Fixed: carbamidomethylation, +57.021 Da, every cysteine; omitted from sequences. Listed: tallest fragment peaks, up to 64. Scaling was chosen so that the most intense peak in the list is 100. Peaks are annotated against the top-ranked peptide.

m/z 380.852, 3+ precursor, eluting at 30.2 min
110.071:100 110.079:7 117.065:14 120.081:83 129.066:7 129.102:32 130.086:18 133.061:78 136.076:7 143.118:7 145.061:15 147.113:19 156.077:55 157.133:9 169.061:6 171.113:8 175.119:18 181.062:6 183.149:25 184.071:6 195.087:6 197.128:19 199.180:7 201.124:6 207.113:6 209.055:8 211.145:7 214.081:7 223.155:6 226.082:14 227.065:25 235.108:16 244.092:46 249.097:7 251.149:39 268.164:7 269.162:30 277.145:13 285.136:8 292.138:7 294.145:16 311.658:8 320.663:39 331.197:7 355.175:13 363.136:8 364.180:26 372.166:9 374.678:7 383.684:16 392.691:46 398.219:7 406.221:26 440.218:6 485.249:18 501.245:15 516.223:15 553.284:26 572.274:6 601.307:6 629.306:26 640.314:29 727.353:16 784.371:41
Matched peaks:
mz,ion
156.077,y(1) +H
269.162,y(2) +L
406.221,y(3) +H
553.284,y(4) +F
277.145,y(4)²⁺
640.314,y(5) +S
320.663,y(5)²⁺
727.353,y(6) +S
364.180,y(6)²⁺
784.371,y(7) +G
392.691,y(7)²⁺
244.092,b(2) +DQ
251.149,y(2)-H2O
311.658,y(5)-H2O²⁺
355.175,y(6)-H2O²⁺
383.684,y(7)-H2O²⁺
440.218,y(8)-H2O²⁺
226.082,b(2)-H2O
227.065,b(2)-NH3
117.065,int. GS-CO
143.118,int. LG-CO
145.061,int. GS
171.113,int. LG
207.113,int. SF-CO
235.108,int. SF
285.136,int. FH
372.166,int. SFH
398.219,int. FHL
485.249,int. SFHL
110.071,immonium H
120.081,immonium F
Best match: DQLGSSFHLH 99%
Mods: none | Bonds covered: 8 of 9 | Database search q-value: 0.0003 | Observed mass: 1139.534 Da

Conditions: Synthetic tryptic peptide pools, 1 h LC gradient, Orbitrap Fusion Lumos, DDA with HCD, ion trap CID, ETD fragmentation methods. Conditions of this sample: run type: standard; material: synthetic tryptic peptide pool. Fragmentation was done with HCD. Origin: chemical peptide synthesis.